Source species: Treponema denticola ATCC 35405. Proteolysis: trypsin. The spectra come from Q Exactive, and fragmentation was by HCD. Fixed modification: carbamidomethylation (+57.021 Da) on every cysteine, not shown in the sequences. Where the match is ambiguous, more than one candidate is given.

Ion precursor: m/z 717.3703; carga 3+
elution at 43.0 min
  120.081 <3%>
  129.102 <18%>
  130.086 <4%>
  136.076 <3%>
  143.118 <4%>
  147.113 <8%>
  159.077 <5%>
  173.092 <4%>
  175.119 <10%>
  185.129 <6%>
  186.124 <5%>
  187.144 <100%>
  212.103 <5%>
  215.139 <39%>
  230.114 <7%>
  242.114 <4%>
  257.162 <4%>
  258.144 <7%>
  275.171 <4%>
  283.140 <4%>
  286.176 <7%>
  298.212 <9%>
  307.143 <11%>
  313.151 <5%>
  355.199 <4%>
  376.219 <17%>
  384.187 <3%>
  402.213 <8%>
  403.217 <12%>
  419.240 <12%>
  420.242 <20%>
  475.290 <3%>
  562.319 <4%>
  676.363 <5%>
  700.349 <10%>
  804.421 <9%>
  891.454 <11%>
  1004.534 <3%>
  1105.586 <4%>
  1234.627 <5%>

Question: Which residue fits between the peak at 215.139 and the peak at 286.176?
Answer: The two peaks differ by 71.037; this matches alanine (A), residue mass 71.037.

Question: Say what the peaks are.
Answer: [(187.14, "a2+"), (215.14, "b2+"), (129.10, "y1-H2O+"), (376.22, "y3+"), (891.45, "y9+"), (804.42, "y8+"), (147.11, "y1+"), (286.18, "b3+"), (230.11, "internal TQ"), (258.14, "y2-NH3+"), (185.13, "internal LA"), (1234.63, "y12+"), (159.08, "internal AS"), (676.36, "y6+"), (212.10, "internal TQ-H2O"), (186.12, "internal GK"), (275.17, "y2+"), (562.32, "y5+"), (257.16, "y2-H2O+"), (1105.59, "y11+"), (173.09, "internal AT"), (130.09, "y1-NH3+"), (355.20, "b4-H2O+"), (475.29, "y4+"), (1004.53, "y10+")]

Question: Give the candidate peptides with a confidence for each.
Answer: TLASATADGKETLSGANSVTQK
P(correct): 99%